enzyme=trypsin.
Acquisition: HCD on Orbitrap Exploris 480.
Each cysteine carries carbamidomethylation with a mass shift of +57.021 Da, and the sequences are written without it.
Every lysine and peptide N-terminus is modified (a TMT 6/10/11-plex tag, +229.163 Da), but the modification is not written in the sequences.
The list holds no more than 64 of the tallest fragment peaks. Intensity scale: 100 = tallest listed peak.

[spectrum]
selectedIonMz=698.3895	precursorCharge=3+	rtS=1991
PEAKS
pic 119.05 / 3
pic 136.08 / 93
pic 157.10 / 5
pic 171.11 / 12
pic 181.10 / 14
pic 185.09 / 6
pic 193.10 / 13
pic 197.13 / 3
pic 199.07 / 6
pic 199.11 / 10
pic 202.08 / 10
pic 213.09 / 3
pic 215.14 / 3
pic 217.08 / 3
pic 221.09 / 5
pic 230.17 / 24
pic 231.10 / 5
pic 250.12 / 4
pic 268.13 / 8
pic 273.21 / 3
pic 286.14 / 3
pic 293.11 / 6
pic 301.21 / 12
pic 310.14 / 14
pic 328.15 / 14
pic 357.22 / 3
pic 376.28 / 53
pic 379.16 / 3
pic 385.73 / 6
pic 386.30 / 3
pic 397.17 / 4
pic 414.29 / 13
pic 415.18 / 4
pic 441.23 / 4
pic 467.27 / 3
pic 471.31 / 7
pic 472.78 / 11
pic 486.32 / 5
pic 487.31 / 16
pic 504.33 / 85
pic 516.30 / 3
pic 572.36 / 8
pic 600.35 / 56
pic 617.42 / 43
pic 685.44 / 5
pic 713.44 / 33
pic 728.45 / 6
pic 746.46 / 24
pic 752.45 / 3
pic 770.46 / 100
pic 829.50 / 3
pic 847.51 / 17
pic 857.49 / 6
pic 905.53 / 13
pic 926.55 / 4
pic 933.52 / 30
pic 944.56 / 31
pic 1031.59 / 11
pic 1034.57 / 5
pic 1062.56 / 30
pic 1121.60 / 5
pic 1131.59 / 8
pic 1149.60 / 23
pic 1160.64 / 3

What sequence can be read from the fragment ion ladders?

The precursor at m/z 698.3895 with charge 3+ has a neutral mass of 2092.147 Da.

y series read C-terminus first; origin at water plus a proton (19.018):
y1 376.28: +357.26 = K(+229.16)
y2 504.33: +128.05 = Q
y3 617.42: +113.09 = L/I
y4 746.46: +129.04 = E
y5 847.51: +101.05 = T
y6 944.56: +97.05 = P
y7 1031.59: +87.03 = S
y8 1160.64: +129.05 = E
MH+ exceeds the last y ion by 932.51, corresponding to an unresolved gap

For the b series, read from the N-terminus and start from a proton (1.007):
b1 301.21: +300.20 = A with the terminal +229.16
b2 414.29: +113.08 = L/I
b3 471.31: +57.02 = G
b4 600.35: +129.04 = E
b5 713.44: +113.09 = L/I
b6 770.46: +57.02 = G
b7 933.52: +163.06 = Y
b8 1062.56: +129.04 = E
b9 1149.60: +87.04 = S

The matched peptide is AIGELGYESPTEIQK, calculated mass 2092.146 Da. The masses do not tell L from I, so that choice is not read from the ladders.

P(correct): 99%
Assigned peaks: 376.28 y1, 504.33 y2, 617.42 y3, 746.46 y4, 847.51 y5, 944.56 y6, 472.78 y6²⁺, 1031.59 y7, 516.30 y7²⁺, 1160.64 y8, 301.21 b1, 414.29 b2, 471.31 b3, 600.35 b4, 713.44 b5, 770.46 b6, 933.52 b7, 1062.56 b8, 1149.60 b9, 486.32 y2-H2O, 487.31 y2-NH3, 728.45 y4-H2O, 829.50 y5-H2O, 926.55 y6-H2O, 752.45 b6-H2O, 1131.59 b9-H2O, 273.21 a1, 386.30 a2, 572.36 a4, 685.44 a5, 905.53 a7, 1034.57 a8, 1121.60 a9, 157.10 internal-SP-CO, 171.11 internal-IG, 181.10 internal-PT-H2O, 185.09 internal-SP, 193.10 internal-GY-CO, 199.07 internal-ES-H2O, 199.11 internal-PT, 213.09 internal-TE-H2O, 217.08 internal-ES, 221.09 internal-GY, 231.10 internal-TE, 268.13 internal-SPT-H2O, 286.14 internal-SPT, 293.11 internal-YE, 310.14 internal-PTE-H2O, 328.15 internal-PTE, 415.18 internal-ESPT, 441.23 internal-PTEI, 136.08 Y immonium, 230.17 whole tag